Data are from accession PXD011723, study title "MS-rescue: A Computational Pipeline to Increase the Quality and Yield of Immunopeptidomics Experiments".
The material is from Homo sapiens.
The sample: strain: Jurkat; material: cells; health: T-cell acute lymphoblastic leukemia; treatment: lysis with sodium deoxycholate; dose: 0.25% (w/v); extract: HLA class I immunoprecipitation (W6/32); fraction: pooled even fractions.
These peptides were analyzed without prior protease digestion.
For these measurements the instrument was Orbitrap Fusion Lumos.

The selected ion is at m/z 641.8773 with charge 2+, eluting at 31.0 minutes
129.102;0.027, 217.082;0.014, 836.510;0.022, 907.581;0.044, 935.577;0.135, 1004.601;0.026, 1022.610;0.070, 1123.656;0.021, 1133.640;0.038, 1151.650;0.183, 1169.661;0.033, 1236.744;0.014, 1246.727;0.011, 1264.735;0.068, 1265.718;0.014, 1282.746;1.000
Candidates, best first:
* KRKATGPPVSEL [0.90]
Formula: C56H99N17O17
Precursor error: -0.3 ppm
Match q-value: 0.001
From protein: Histone H1.5 (H1-5, P16401)
Residues: 35-46
Organism: Homo sapiens
Assignments: b8 (836.51) | b9 (935.58) | b10 (1022.61) | b11 (1151.65) | b10-H2O (1004.60) | b11-H2O (1133.64) | a9 (907.58) | a11 (1123.66) | p (1282.75)